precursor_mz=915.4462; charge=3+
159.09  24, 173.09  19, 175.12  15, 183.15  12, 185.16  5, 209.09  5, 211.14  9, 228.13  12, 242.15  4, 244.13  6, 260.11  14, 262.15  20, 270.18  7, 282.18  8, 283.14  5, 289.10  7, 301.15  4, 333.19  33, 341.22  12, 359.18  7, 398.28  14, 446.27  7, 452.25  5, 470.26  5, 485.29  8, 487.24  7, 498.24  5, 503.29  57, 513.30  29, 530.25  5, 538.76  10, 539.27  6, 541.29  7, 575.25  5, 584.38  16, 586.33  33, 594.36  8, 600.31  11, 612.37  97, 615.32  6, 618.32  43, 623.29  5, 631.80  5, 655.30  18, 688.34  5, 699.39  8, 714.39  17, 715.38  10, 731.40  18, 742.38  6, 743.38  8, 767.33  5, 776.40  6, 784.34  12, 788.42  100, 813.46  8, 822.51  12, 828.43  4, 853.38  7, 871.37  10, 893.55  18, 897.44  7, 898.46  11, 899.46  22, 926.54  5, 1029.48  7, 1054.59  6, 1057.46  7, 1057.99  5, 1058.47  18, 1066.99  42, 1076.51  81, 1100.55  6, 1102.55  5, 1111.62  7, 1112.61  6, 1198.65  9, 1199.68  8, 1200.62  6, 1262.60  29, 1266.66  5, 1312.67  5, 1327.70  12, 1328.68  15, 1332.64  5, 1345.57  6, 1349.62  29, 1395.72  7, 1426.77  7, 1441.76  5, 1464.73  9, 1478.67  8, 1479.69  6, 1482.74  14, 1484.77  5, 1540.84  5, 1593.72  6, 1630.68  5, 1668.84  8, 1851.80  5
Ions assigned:
y1 175.12
y2 262.15
y3 333.19
y4 446.27
y5 503.29
y6 618.32
y7 731.40
y8 788.42
y10 1076.51
y10^2 538.76
y11 1262.60
y11^2 631.80
y12 1349.62
y13 1478.67
y17 1851.80
y20^2 1066.99
b5 513.30
b6 612.37
b8 822.51
b9 893.55
b13 1266.66
b14 1395.72
b15 1482.74
y5-18 485.29
y6-18 600.31
y6-17^2 301.15
y9-17 899.46
y10-17^2 530.25
y11-17^2 623.29
y20-18^2 1057.99
y20-17^2 1058.47
b6-18 594.36
b15-18 1464.73
a6 584.38
internal-PL-28 183.15
internal-PL 211.14
internal-LAG 242.15
internal-DK 244.13
internal-GLV 270.18
internal-PLA 282.18
internal-C(cam)Q 289.10
internal-KGLV 398.28
immonium W 159.09
Leading candidate: VDKGLVPLAGSNDESWC(cam)QGLDGLASR
Probability: 0.99
Modifications: carbamidomethylation on C17
Elemental formula: C116H186N34O41S
Mass error: -2.5 ppm
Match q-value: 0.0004

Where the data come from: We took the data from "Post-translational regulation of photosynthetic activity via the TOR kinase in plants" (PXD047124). Sample organism: Nicotiana benthamiana. Sample details: material: leaf; treatment: AZD-8055 (TOR inhibitor); dose: 10 µM. The proteins had been digested by trypsin. Instrument: Q Exactive, HCD.